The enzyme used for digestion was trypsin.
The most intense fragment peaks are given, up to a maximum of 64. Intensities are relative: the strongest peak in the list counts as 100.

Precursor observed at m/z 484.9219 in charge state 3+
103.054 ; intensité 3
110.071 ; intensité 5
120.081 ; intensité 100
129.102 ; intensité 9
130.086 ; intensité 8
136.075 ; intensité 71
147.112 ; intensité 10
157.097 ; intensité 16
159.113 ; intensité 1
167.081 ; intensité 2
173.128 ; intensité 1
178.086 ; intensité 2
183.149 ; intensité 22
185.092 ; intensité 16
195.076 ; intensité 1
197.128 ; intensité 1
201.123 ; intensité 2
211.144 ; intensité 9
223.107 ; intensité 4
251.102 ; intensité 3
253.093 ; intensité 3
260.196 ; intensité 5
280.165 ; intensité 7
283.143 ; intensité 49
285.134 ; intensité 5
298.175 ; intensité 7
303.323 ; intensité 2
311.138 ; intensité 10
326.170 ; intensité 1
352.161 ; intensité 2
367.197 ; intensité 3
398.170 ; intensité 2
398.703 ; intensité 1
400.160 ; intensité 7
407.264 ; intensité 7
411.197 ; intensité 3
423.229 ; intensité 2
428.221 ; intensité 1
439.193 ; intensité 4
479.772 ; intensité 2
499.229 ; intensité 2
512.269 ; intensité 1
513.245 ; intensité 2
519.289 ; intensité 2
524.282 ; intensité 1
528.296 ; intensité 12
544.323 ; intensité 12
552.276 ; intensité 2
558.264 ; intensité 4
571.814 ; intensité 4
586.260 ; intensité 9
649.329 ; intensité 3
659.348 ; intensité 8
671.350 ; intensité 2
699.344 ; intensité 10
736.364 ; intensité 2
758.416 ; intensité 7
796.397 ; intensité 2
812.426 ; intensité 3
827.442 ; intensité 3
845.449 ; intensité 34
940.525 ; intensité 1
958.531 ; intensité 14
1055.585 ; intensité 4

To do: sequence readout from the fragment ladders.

The neutral mass is 1451.744 Da for the 3+ precursor at m/z 484.9219.

Series: y; read from: C-terminus; start: water plus a proton (19.018):
y1 147.112: +128.094 = K
y2 260.196: +113.084 = L/I
y3 407.264: +147.068 = F
y4 544.323: +137.059 = H
y5 659.348: +115.025 = D
y6 758.416: +99.068 = V
y7 845.449: +87.033 = S
y8 958.531: +113.082 = L/I
y9 1055.585: +97.054 = P
Taking the last y ion from MH+ leaves 397.17 = a gap of unknown composition

With a proton (1.007) as the starting point, the b ladder from the N-terminus reads:
b2 311.138: +310.131 = maybe F + Y; order not shown
b3 398.170: +87.032 = S

Sequence with mass gaps: [310.131]SPLSVDHFLK. I and L are not distinguished.

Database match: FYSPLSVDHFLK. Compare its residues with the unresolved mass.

310.131 = FY (calculated 310.132)
The whole peptide comes to 1451.745 Da, against 1451.744 measured.

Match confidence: 99%
Fragment assignments:
- 110.071: H immonium
- 120.081: F immonium
- 129.102: y1-H2O
- 130.086: y1-NH3
- 136.075: Y immonium
- 147.112: y1
- 157.097: internal SP-CO
- 167.081: internal SP-H2O
- 173.128: internal LS-CO
- 183.149: internal PL-CO
- 185.092: internal SP
- 201.123: internal LS
- 211.144: internal PL
- 223.107: internal YS-CO
- 251.102: internal YS
- 253.093: internal DH
- 260.196: y2
- 280.165: internal SPL-H2O
- 283.143: a2
- 285.134: internal HF
- 298.175: internal SPL
- 311.138: b2
- 352.161: internal VDH
- 398.170: b3
- 400.160: internal DHF
- 407.264: y3
- 423.229: y7²⁺
- 439.193: internal SVDH
- 479.772: y8²⁺
- 499.229: internal VDHF
- 512.269: internal PLSVD
- 513.245: internal DHFL
- 519.289: y9-H2O²⁺
- 528.296: y9²⁺
- 544.323: y4
- 571.814: y10²⁺
- 649.329: internal PLSVDH
- 659.348: y5
- 758.416: y6
- 827.442: y7-H2O
- 845.449: y7
- 940.525: y8-H2O
- 958.531: y8
- 1055.585: y9